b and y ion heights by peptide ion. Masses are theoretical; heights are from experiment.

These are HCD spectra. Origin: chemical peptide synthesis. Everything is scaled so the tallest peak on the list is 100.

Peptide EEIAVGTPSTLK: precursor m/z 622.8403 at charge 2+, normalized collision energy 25
147.113 1 y1+
259.092 29 b2+
361.245 1 y3+
372.177 13 b3+
401.737 1 y8++
443.214 15 b4+
448.277 1 y4+
493.798 5 y10++
542.282 6 b5+
545.329 14 y5+
599.304 1 b6+
646.377 8 y6+
700.351 1 b7+
703.398 100 y7+
802.467 41 y8+
873.504 44 y9+
986.588 17 y10+

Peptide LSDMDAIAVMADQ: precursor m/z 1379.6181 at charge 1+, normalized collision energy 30
147.076 12 y1+
262.103 26 y2+
316.150 14 b3+
333.140 15 y3+
464.181 14 y4+
562.218 25 b5+
633.255 100 b6+
746.339 30 b7+
817.376 52 b8+
916.444 25 b9+

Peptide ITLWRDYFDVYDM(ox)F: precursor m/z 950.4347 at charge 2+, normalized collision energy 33
166.086 7 y1+
215.139 4 b2+
313.122 33 y2+
428.149 12 y3+
591.212 4 y4+
605.798 9 b9++
670.404 6 b5+
785.430 10 b6+
948.494 8 b7+
1095.562 12 b8+
1210.589 100 b9+
1309.658 30 b10+
1472.721 14 b11+
1587.748 14 b12+

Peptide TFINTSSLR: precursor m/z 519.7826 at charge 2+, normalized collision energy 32
175.119 6 y1+
249.123 60 b2+
282.161 1 y5++
288.203 1 y2+
339.182 1 y6++
362.207 3 b3+
375.235 4 y3+
395.725 2 y7++
462.267 15 y4+
469.259 1 y8++
476.250 1 b4+
563.315 25 y5+
577.298 1 b5+
677.358 89 y6+
790.442 100 y7+
937.510 3 y8+

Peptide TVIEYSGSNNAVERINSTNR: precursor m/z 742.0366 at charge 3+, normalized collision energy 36
175.119 20 y1+
201.123 82 b2+
289.162 4 y2+
314.207 15 b3+
430.738 7 y7++
443.250 7 b4+
477.242 4 y4+
544.794 3 y9++
580.313 6 y10++
591.284 10 y5+
637.334 5 y11++
694.355 6 y12++
704.369 10 y6+
737.871 12 y13++
766.382 48 y14++
809.898 83 y15++
860.470 4 y7+
891.430 100 y16++
955.951 73 y17++
1012.493 63 y18++

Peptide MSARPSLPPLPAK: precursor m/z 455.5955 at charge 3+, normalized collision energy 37
147.113 49 y1+
218.150 22 y2+
219.080 3 b2+
263.173 3 y5++
311.700 14 y6++
315.203 100 y3+
315.655 4 b6++
372.197 2 b7++
420.723 2 b8++
428.287 7 y4+
446.218 13 b4+
525.340 26 y5+
617.369 7 y12++
622.392 28 y6+
630.303 25 b6+
735.476 4 y7+
743.387 28 b7+
822.508 8 y8+

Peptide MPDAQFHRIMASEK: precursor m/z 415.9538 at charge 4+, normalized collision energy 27
147.113 17 y1+
276.155 2 y2+
363.187 4 y3+
373.531 1 y9+++
417.729 5 y7++
434.225 6 y4+
439.896 4 y11+++
478.238 8 y12+++
486.258 11 y8++
510.589 100 y13+++
548.771 4 b9++
559.792 16 y9++
565.265 2 y5+
623.822 8 y10++
659.340 35 y11++
678.349 4 y6+
693.326 2 b12++
716.854 56 y12++
834.450 1 y7+
971.509 2 y8+

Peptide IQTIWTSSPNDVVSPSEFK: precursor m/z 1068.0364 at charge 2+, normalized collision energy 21
242.150 31 b2+
294.181 19 y2+
343.198 57 b3+
456.282 33 b4+
607.309 92 y5+
642.361 33 b5+
694.341 100 y6+
743.409 25 b6+
793.409 27 y7+
840.399 12 y15++
917.473 30 b8+
947.465 13 y17++
1218.600 86 y11+
1305.632 52 y12+
1392.664 74 y13+
1441.732 22 b13+
1493.712 50 y14+
1528.764 13 b14+
1679.791 53 y15+